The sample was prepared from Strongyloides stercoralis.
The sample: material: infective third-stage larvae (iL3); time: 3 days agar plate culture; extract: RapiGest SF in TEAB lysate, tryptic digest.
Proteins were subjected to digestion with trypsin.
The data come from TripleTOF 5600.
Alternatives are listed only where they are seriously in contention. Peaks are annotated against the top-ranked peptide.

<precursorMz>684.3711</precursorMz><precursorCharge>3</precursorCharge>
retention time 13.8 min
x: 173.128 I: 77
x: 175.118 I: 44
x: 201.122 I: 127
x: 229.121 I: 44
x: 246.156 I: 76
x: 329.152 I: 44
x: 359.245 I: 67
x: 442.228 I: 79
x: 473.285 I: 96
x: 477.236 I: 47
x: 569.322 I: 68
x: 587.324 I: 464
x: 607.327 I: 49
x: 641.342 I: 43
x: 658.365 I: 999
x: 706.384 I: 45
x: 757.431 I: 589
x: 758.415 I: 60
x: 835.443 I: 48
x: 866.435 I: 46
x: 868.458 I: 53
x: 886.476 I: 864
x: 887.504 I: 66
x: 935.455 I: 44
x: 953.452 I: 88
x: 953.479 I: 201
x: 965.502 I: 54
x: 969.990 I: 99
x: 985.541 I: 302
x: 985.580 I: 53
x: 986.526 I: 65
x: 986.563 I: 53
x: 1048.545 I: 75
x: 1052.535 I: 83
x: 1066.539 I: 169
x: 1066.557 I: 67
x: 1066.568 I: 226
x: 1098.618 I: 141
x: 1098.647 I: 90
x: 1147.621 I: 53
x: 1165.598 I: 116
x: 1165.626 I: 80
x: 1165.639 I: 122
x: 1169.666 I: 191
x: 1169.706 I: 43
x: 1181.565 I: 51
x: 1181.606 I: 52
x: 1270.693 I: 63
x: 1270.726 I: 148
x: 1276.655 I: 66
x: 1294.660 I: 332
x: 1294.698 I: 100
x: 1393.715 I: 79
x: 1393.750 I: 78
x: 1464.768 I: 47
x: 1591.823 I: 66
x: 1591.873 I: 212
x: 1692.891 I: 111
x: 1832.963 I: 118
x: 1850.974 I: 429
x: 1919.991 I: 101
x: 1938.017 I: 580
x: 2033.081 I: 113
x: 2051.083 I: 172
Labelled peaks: y1+ 175.118 | y2+ 246.156 | y3+ 359.245 | y4+ 473.285 | y5+ 587.324 | y6+ 658.365 | y7+ 757.431 | y8+ 886.476 | y9+ 985.541 | y10+ 1098.618 | y11+ 1169.666 | y12+ 1270.726 | y15+ 1591.873 | y16+ 1692.891 | y18+ 1850.974 | y19+ 1938.017 | b2+ 201.122 | b10+ 953.479 | b10++ 477.236 | b11+ 1066.557 | b12+ 1165.626 | b13+ 1294.660 | b14+ 1393.715 | b15+ 1464.768 | y6-NH3+ 641.342 | y8-H2O+ 868.458 | y18-H2O+ 1832.963 | y19-H2O+ 1919.991 | b5-H2O+ 442.228 | b10-H2O+ 935.455 | b11-H2O+ 1048.545 | b12-H2O+ 1147.621 | b13-H2O+ 1276.655 | a2+ 173.128 | p+ 2051.083
Ranking:
1) ISGTTPSHTALVEVANNLAR (confidence 0.99)
Modifications: none | Molecular formula: C87H147N27O30 | Calculated monoisotopic mass: 2050.0807 Da | Explained intensity: 76% | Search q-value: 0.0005 | Protein's organism: Strongyloides stercoralis | Observed mass: 2050.091 Da